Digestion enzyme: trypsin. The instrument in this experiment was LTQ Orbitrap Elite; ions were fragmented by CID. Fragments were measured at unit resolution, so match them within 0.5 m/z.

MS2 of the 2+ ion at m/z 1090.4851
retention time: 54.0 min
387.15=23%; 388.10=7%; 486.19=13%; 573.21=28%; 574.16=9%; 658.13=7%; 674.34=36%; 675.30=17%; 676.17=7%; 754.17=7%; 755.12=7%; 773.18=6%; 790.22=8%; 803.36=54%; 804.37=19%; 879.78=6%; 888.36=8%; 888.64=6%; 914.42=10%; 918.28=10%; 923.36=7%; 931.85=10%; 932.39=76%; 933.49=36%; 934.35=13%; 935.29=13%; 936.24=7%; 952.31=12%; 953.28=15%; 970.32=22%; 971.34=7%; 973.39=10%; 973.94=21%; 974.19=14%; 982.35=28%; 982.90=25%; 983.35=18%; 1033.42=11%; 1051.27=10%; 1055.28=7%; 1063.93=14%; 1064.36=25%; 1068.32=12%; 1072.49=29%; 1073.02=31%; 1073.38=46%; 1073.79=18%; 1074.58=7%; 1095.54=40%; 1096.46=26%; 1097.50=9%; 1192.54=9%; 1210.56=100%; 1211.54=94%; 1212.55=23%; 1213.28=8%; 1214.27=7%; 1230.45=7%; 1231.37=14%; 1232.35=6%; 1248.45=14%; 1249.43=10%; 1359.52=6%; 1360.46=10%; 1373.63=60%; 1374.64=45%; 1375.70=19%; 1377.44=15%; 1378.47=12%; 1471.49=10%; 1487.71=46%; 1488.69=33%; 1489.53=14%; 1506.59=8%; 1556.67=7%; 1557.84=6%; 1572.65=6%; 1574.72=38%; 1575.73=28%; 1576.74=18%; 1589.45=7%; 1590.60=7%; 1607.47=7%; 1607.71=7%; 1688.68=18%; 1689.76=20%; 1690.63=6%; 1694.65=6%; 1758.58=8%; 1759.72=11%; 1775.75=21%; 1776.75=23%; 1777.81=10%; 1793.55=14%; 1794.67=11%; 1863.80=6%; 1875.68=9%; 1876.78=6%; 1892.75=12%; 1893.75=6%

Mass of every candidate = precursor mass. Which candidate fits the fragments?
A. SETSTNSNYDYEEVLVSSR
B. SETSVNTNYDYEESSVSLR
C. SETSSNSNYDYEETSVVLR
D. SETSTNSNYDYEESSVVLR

Final answer: C, SETSSNSNYDYEETSVVLR.

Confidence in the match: 0.99
Assignments: 387.15 (b4-H2O or y3) | 486.19 (y4) | 573.21 (y5) | 574.16 (y5 13C) | 674.34 (y6) | 790.22 (b8-NH3) | 803.36 (y7) | 804.37 (y7 13C) | 888.36 (y15++) | 914.42 (y8-H2O) | 931.85 (y16++) | 932.39 (y8) | 933.49 (y8 13C) | 952.31 (b9-H2O) | 953.28 (b9-NH3) | 970.32 (b9) | 971.34 (b9 13C) | 982.35 (y17++) | 1068.32 (b10-NH3) | 1095.54 (y9) | 1096.46 (y9 13C) | 1192.54 (y10-H2O) | 1210.56 (y10) | 1211.54 (y10 13C) | 1230.45 (b11-H2O) | 1231.37 (b11-NH3) | 1232.35 (b11-NH3 13C) | 1248.45 (b11) | 1249.43 (b11 13C) | 1359.52 (b12-H2O) | 1360.46 (b12-NH3) | 1373.63 (y11) | 1374.64 (y11 13C) | 1377.44 (b12) | 1378.47 (b12 13C) | 1487.71 (y12) | 1488.69 (y12 13C) | 1506.59 (b13) | 1556.67 (y13-H2O) | 1557.84 (y13-H2O 13C) | 1574.72 (y13) | 1575.73 (y13 13C) | 1589.45 (b14-H2O) | 1607.71 (b14) | 1688.68 (y14) | 1689.76 (y14 13C) | 1694.65 (b15) | 1775.75 (y15) | 1776.75 (y15 13C) | 1793.55 (b16) | 1794.67 (b16 13C) | 1875.68 (b17-NH3) | 1876.78 (b17-NH3 13C) | 1892.75 (b17) | 1893.75 (b17 13C)